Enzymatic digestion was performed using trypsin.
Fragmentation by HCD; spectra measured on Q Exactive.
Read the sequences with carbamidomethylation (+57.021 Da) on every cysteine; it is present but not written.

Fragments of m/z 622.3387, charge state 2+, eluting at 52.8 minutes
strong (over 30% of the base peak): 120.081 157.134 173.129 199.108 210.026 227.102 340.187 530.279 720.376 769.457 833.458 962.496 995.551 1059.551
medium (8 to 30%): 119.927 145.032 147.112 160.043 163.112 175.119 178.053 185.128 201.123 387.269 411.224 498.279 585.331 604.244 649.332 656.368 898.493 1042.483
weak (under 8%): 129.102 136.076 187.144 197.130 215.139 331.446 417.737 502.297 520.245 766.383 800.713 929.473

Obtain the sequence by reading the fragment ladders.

The uncharged mass of the precursor at m/z 622.3387 (2+) is 1242.663 Da.

y series, read from the C-terminus, starting from water plus a proton (19.018):
y1 175.119: +156.101 = R
y3 387.269: +212.150 = possibly L/I + V (order not shown)
y4 502.297: +115.028 = D
y5 649.332: +147.035 = M(+15.99)
y6 720.376: +71.044 = A
y7 833.458: +113.082 = L/I
y8 962.496: +129.038 = E
y9 1059.551: +97.055 = P
Going from the last y ion to the whole peptide (MH+): 184.12 = possibly A + L/I (order not shown)

b-ion series, N-terminus onward, starting at 1.007 (a proton):
b2 185.128: +184.121 = possibly A + L/I (order not shown)
b4 411.224: +226.096 = possibly E + P (order not shown)

Putting the steps together: (184.121 Da)PELAM[Oxidation]D(212.150 Da)R. This is not a full sequence. L is written for L/I.

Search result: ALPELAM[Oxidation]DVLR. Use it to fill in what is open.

AL accounts for the 184.121 gap (calc. 184.121).
VL accounts for the 212.150 gap (calc. 212.152).
The whole peptide comes to 1242.664 Da, against 1242.663 measured.

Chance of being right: 0.99
Interpreted peaks: 157.134: a2 | 175.119: y1 | 185.128: b2 | 340.187: internal-LPE | 387.269: y3 | 411.224: b4 | 498.279: y9-64(2+) | 502.297: y4 | 530.279: y9(2+) | 585.331: y5-64 | 649.332: y5 | 656.368: y6-64 | 720.376: y6 | 769.457: y7-64 | 833.458: y7 | 962.496: y8 | 995.551: y9-64 | 1059.551: y9